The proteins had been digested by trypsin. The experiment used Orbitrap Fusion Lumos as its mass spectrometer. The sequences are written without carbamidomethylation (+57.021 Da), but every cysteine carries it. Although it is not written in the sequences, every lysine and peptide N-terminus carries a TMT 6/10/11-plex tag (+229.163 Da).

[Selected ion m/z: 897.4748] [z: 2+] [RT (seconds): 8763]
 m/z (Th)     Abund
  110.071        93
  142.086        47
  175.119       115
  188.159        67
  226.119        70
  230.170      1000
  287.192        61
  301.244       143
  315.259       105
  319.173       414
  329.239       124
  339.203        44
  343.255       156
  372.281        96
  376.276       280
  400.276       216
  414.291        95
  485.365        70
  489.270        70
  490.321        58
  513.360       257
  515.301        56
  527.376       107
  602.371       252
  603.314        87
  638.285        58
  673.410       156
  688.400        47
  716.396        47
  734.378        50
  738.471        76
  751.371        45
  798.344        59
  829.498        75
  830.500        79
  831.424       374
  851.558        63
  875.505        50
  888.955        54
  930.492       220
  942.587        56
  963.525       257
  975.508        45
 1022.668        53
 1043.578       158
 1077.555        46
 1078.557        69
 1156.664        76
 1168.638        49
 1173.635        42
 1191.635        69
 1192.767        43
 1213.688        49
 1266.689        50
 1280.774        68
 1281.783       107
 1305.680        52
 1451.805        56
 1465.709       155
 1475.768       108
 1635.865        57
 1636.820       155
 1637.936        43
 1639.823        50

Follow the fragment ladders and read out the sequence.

The precursor ion (m/z 897.4748, charge 2+) has a neutral mass of 1792.935 Da.

Beginning at water plus a proton (19.018), read the y ions from the C-terminus:
y1 175.119: +156.101 = R
y3 319.173: +144.054 = a gap that fits G + S (order open)
y(n) 638.285: +319.112 = a gap, left open
y(n) 751.371: +113.086 = L/I
y(n) 963.525: +212.154 = a gap that fits L/I + V (order open)
y(n) 1078.557: +115.032 = D
y(n) 1191.635: +113.078 = L/I
y(n) 1305.680: +114.045 = N
y(n) 1465.709: +160.029 = C(+57.02)
End of the y ladder to MH+: 328.23 = V with the terminal +229.16

b series, N-terminal end first, starting from the mass of a proton (1.007):
b1 329.239: +328.232 = V with the terminal +229.16
b2 489.270: +160.031 = C(+57.02)
b3 603.314: +114.044 = N
b4 716.396: +113.082 = L/I
b5 831.424: +115.028 = D
b6 930.492: +99.068 = V
b7 1043.578: +113.086 = L/I
b8 1156.664: +113.086 = L/I
b9 1213.688: +57.024 = G
b11 1475.768: +262.080 = a gap that fits D + F, or D + M(+15.99), or M + M (order open)
Last b -> MH+ - H2O (whole peptide): 300.16 = a gap, left open

Combined: VCNLDVLLG{262.080}{144.054}R. These steps give only the mass of each gap. Mass does not tell L from I, so L stands for either.

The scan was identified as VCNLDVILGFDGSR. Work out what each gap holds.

262.080 = FD (calculated 262.095)
144.054 = GS (calculated 144.053)
Whole peptide: calculated 1792.934 Da, measured 1792.935.

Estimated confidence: very high
Fragment matches: 175.12: y1 | 230.17: cleaved tag | 301.24: a1 | 319.17: y3 | 329.24: b1 | 489.27: b2 | 603.31: b3 | 638.29: y6 | 688.40: a4 | 716.40: b4 | 751.37: y7 | 831.42: b5 | 888.96: precursor-NH3++ | 930.49: b6 | 963.53: y9 | 1043.58: b7 | 1078.56: y10 | 1156.66: b8 | 1173.64: y11-H2O | 1191.64: y11 | 1213.69: b9 | 1305.68: y12 | 1465.71: y13 | 1475.77: b11